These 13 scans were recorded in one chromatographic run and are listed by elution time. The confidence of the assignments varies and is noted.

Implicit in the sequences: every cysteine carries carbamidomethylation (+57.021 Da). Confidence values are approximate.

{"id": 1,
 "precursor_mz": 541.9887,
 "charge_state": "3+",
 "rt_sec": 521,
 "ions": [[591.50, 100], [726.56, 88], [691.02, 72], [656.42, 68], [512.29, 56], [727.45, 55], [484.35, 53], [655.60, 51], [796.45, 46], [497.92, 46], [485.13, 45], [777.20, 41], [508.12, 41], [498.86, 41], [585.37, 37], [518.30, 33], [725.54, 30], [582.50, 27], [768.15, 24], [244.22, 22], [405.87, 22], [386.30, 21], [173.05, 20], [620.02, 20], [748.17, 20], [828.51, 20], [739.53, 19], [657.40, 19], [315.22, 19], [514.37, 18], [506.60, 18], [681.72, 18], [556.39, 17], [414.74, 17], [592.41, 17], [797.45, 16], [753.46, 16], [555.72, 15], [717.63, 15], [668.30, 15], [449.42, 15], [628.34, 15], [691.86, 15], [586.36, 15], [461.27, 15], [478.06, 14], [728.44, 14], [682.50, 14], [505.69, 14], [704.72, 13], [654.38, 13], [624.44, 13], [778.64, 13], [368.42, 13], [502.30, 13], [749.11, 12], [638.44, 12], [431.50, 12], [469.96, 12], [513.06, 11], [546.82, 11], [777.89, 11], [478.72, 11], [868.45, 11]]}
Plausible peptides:
1. TAAAKPAGKTAAAKPAAK - 99%
Elemental formula: C71H126N22O21; Backbone bonds with an ion: 11 of 17; Protein: Polyhydroxyalkanoate granule-associated protein GA2 (PP_5007, Q88D21); Location: 169-186; Taxon: Pseudomonas putida
Peak identities:
386.30  y4
514.37  y5
585.37  y6
656.42  y7
727.45  y8
828.51  y9
414.74  y9++
591.50  y13++
655.60  y14++
691.02  y15++
726.56  y16++
173.05  b2
244.22  b3
315.22  b4
796.45  b9
449.42  b10++
620.02  b14++
739.53  b17++
638.44  y7-H2O
469.96  y10-H2O++ or b16+++
668.30  b8 or b15++
586.36  y6 M+1
657.40  y7 M+1
728.44  y8 M+1
797.45  b9 M+1

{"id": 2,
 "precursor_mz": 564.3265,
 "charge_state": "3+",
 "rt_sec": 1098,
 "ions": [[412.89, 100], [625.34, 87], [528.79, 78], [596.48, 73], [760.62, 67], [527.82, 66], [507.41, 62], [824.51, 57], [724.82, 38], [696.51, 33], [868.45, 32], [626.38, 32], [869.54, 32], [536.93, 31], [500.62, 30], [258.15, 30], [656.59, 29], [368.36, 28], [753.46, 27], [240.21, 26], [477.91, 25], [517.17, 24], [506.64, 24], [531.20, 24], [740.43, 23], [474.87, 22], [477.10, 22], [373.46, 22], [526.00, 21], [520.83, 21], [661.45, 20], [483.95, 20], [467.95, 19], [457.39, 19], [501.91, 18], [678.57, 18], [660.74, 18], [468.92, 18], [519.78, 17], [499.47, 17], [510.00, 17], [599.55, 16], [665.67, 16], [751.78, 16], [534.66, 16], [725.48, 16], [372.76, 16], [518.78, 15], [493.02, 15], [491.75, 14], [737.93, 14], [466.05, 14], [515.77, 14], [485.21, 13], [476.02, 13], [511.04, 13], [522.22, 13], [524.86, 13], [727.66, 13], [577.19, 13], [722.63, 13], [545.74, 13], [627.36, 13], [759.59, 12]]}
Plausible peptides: unknown

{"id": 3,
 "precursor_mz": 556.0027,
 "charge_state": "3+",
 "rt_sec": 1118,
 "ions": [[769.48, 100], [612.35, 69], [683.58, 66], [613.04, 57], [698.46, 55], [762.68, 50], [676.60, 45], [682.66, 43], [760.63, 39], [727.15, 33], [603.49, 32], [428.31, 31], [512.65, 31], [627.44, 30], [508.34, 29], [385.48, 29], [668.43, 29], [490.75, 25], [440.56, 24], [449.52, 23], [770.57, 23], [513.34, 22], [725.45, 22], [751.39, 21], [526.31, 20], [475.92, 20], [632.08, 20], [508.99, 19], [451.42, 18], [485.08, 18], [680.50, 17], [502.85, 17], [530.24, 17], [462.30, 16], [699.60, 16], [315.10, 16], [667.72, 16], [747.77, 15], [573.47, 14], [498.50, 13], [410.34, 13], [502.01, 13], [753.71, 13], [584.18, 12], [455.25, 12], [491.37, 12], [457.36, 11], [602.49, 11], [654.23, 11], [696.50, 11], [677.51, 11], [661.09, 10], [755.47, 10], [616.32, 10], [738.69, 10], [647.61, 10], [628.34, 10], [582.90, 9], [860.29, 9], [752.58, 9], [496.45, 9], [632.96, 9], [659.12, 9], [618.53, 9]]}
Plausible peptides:
1. AAATKPAASKAAAKPLAK - 99%
Elemental formula: C74H132N22O21; Backbone bonds with an ion: 9 of 17; Protein: Polyhydroxyalkanoate granule-associated protein GA2 (PP_5007, Q88D21); Location: 143-160; Taxon: Pseudomonas putida
Peak identities:
428.31  y4
627.44  y6
698.46  y7
612.35  y13++
676.60  y14++
727.15  y15++
762.68  y16++
315.10  b4
668.43  b15++
760.63  b17++
410.34  y4-H2O
680.50  y7-H2O
385.48  b9++ or y8++
449.52  y9++ or b10++
485.08  b11++ or y15+++
769.48  y8 or b9
628.34  y6 M+1
699.60  y7 M+1

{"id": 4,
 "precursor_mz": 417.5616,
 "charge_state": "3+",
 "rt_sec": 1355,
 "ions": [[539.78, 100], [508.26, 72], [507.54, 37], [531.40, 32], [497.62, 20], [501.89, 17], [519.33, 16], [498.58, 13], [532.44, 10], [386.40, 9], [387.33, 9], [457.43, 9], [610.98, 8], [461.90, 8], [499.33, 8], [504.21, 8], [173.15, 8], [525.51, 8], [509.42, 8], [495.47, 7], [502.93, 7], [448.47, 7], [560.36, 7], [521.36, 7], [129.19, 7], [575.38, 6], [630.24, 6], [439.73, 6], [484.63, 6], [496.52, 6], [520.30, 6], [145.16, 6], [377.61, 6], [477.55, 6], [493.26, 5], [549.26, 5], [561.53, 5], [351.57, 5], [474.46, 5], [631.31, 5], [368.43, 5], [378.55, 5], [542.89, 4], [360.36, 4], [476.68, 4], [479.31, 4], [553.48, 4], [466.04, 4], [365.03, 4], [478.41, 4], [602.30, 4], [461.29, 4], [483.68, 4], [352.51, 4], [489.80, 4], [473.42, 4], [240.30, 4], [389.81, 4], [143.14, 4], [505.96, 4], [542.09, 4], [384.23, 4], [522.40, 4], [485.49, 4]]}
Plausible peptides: unassigned

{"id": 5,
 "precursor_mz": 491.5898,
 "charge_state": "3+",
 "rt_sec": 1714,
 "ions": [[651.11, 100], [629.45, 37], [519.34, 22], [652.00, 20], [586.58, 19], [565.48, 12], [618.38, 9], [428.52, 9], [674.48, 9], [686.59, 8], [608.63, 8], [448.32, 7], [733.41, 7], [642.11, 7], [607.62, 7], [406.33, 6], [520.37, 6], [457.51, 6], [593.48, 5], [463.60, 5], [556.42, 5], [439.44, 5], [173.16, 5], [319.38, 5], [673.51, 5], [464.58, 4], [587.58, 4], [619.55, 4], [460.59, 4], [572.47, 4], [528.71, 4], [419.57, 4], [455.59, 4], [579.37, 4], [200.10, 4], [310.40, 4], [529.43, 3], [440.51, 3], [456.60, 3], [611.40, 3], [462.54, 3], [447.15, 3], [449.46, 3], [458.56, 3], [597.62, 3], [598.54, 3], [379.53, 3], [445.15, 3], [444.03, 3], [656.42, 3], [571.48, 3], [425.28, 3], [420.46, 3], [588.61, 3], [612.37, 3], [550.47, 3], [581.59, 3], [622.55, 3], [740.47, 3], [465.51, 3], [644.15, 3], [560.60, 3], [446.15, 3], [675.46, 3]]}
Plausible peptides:
1. (-17.03)-QAKKTAEDVAETAK - 99%
Elemental formula: C62H105N17O24; Backbone bonds with an ion: 5 of 13; Protein: Polyhydroxyalkanoate granule-associated protein GA2 (PP_5007, Q88D21); Location: 57-70; Taxon: Pseudomonas putida
Peak identities:
448.32  y4
519.34  y5
618.38  y6
733.41  y7
611.40  b6
740.47  b7
428.52  b8++
520.37  y5 M+1
619.55  y6 M+1

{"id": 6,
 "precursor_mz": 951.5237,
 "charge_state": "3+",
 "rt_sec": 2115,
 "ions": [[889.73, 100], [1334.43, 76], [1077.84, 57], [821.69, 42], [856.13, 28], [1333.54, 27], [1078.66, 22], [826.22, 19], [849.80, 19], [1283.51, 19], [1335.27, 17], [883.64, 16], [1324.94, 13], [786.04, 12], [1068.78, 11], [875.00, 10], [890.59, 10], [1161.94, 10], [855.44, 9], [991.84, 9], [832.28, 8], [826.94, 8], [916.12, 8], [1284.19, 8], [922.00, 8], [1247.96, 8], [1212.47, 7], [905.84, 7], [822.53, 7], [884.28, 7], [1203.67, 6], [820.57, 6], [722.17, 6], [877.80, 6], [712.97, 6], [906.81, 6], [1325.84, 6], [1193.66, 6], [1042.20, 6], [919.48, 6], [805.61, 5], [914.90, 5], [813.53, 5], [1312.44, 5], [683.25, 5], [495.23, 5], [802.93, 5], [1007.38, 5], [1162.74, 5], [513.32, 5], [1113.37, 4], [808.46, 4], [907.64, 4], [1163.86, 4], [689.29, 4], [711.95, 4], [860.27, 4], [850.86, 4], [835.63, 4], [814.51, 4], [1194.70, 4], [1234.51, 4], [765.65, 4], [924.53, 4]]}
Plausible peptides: no confident match

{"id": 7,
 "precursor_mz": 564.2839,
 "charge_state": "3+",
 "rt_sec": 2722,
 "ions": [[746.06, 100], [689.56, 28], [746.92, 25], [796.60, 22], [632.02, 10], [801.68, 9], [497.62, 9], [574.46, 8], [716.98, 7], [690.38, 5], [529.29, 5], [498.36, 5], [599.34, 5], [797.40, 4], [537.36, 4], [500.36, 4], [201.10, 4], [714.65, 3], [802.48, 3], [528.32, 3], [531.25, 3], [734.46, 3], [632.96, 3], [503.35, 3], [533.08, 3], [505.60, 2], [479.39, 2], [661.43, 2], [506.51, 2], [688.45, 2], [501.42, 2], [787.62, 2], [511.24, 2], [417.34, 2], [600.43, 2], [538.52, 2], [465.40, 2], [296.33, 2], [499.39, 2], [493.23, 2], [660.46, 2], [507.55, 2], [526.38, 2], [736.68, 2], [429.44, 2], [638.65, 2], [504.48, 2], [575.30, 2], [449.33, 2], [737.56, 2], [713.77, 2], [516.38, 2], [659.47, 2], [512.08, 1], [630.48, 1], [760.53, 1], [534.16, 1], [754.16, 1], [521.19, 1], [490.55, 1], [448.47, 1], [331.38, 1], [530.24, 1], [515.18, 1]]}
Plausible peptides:
1. VTLDDGREAGLM(+15.99)LER - 99%
Elemental formula: C69H119N21O26S; Backbone bonds with an ion: 6 of 14; Protein: Urease accessory protein UreE (ureE, Q88J03); Location: 34-48; Taxon: Pseudomonas putida
Peak identities:
734.46  y6
574.46  y10++
632.02  y11++
689.56  y12++
746.06  y13++
497.62  y13+++
796.60  y14++
201.10  b2
479.39  b9++

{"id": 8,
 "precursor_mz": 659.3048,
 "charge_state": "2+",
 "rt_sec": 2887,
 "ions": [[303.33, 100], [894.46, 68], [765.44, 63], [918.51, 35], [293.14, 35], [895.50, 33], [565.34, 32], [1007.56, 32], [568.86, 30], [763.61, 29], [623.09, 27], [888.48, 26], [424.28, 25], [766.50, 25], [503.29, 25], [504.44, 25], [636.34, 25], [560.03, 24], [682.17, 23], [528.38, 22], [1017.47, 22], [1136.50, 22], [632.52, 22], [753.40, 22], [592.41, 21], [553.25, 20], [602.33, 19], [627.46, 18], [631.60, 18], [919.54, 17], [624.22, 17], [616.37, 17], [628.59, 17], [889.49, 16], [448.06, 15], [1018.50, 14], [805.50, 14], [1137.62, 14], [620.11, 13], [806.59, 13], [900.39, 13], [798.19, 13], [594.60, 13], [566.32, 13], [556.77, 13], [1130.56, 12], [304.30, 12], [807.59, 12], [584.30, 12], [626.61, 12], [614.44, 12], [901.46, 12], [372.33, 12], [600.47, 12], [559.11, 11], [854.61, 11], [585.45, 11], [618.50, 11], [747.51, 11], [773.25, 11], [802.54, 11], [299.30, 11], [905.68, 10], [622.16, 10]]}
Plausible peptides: no reliable match

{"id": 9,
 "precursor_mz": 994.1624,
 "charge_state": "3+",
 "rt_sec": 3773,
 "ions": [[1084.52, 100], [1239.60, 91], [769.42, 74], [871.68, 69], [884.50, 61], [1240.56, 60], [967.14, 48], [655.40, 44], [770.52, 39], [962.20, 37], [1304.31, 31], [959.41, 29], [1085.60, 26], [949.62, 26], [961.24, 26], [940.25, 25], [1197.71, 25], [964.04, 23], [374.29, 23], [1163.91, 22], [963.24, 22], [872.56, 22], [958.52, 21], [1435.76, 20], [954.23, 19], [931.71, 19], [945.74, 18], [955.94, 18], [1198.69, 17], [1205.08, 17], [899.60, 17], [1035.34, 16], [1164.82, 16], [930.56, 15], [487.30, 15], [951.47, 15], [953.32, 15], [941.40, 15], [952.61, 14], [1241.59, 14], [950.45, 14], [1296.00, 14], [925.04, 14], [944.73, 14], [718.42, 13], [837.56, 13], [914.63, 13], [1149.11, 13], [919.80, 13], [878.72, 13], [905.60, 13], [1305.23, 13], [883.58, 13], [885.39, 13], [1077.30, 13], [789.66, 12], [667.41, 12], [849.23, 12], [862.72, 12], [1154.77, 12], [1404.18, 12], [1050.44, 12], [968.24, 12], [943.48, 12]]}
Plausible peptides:
1. SGIDEAKNYGGFPVGGSFLVTDNPAIAQR - 99%
Elemental formula: C132H202N36O43; Backbone bonds with an ion: 10 of 28; Protein: Probable malate:quinone oxidoreductase 3 (mqo3, Q88IS4); Location: 277-305; Taxon: Pseudomonas putida
Peak identities:
374.29  y3
487.30  y4
655.40  y6
769.42  y7
884.50  y8
1084.52  y10
1197.71  y11
871.68  y17++
1239.60  b12
1435.76  b14
718.42  b14++
1163.91  b23++
1304.31  b26++
1404.18  b28++
883.58  b18-H2O++
1154.77  b23-H2O++
770.52  y7 M+1
885.39  y8 M+1
1085.60  y10 M+1
1198.69  y11 M+1
1240.56  b12 M+1

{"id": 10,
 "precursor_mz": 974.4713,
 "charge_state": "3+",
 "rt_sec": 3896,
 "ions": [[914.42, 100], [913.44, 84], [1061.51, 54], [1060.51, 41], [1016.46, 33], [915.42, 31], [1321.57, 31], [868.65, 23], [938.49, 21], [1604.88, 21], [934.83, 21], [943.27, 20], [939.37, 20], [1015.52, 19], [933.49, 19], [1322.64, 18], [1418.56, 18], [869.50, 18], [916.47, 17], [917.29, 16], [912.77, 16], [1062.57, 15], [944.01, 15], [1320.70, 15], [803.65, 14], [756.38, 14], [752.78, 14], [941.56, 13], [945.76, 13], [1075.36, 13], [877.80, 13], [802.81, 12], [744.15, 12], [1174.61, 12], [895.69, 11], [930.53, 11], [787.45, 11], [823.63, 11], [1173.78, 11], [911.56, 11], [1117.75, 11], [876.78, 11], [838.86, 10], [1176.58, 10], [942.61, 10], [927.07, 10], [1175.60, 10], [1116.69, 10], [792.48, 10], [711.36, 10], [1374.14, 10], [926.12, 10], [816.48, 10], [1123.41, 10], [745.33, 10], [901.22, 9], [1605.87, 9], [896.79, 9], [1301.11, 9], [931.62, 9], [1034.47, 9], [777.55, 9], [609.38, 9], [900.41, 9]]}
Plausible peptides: no reliable match

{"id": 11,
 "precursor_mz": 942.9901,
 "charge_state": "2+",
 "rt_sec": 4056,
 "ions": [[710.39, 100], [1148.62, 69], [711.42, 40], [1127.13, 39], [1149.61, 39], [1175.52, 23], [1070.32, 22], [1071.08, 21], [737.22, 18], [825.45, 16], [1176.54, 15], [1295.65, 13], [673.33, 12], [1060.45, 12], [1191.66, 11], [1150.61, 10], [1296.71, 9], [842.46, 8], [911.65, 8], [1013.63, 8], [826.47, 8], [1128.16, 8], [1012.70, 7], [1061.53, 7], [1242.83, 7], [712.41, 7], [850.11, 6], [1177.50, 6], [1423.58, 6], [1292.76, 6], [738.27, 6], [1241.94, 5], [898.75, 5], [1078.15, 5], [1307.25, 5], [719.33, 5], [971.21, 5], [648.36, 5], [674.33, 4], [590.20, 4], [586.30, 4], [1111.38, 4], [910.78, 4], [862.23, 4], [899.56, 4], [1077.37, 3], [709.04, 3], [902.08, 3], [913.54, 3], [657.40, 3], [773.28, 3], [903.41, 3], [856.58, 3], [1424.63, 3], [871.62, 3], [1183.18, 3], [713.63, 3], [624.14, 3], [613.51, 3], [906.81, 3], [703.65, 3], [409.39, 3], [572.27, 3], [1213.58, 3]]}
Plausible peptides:
1. FEEALM(+15.99)PLLDPPLEVR - 90%
Elemental formula: C86H137N19O26S; Backbone bonds with an ion: 4 of 15; Protein: Transcriptional regulator, TetR family (PP_5006, Q88D22); Location: 57-72; Taxon: Pseudomonas putida
Peak identities:
710.39  y6
825.45  y7
1148.62  y10
1295.65  y11
648.36  y11++
590.20  b5
737.22  b6
1060.45  b9
1175.52  b10
572.27  b5-H2O
719.33  b6-H2O
711.42  y6 M+1
738.27  b6 M+1
826.47  y7 M+1
1061.53  b9 M+1
1149.61  y10 M+1
1176.54  b10 M+1
1296.71  y11 M+1

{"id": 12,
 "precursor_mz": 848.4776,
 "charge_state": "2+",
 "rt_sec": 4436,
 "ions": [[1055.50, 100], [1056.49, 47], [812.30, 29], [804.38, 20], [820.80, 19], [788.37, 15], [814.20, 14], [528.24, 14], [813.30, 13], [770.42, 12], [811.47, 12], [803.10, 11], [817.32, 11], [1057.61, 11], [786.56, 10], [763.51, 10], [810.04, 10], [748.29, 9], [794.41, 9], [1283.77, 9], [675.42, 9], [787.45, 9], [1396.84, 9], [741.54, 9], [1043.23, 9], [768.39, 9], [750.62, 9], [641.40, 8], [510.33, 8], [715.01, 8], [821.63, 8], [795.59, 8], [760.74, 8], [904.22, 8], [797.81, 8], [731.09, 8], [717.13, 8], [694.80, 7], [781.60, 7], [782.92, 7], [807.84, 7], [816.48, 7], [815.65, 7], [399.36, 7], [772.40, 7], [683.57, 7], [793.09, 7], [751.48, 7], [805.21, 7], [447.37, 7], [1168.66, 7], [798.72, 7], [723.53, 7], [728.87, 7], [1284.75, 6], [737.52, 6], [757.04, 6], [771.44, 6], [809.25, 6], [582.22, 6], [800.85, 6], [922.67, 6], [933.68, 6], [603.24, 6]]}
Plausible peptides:
1. EAVIDLPIGLAEQLSK - 90%
Elemental formula: C76H130N18O25; Backbone bonds with an ion: 6 of 15; Protein: Efflux membrane fusion protein, RND family (PP_5174, Q88CK6); Location: 201-216; Taxon: Pseudomonas putida
Peak identities:
675.42  y6
788.37  y7
1055.50  y10
1168.66  y11
1283.77  y12
1396.84  y13
528.24  b5
641.40  b6
770.42  y7-H2O
510.33  b5-H2O
1056.49  y10 M+1
1284.75  y12 M+1

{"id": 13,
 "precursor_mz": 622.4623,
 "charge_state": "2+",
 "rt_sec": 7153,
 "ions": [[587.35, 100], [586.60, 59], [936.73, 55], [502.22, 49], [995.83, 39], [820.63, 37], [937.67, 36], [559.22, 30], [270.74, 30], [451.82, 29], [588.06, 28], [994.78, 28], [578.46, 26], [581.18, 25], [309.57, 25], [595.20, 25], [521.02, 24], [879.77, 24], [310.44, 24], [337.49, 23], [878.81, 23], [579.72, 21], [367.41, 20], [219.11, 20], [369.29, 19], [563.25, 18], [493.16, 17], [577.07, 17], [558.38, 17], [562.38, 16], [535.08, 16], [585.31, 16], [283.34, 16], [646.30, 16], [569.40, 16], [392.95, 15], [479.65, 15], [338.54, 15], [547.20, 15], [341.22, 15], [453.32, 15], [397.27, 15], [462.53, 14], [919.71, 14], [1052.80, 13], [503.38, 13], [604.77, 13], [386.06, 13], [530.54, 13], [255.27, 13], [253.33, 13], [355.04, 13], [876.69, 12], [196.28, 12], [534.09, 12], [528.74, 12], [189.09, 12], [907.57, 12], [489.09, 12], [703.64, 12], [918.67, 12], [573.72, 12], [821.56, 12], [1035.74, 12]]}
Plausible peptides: no reliable match

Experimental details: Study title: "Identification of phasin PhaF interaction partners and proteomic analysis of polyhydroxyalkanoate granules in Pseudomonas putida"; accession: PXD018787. Sample organism: Pseudomonas putida KT2440. Sample details: strain: KT2440; material: soluble cell lysate, Ni-Sepharose eluate; treatment: His6-PhaF bait pull-down; medium: M63 nitrogen-limited minimal medium with 15 mM sodium octanoate; time: 24 hours; extract: Ni-Sepharose affinity elution. Digest: trypsin. Fragmentation: CID; instrument: LTQ Orbitrap Velos. Fragments were measured at unit resolution, so match them within 0.5 m/z.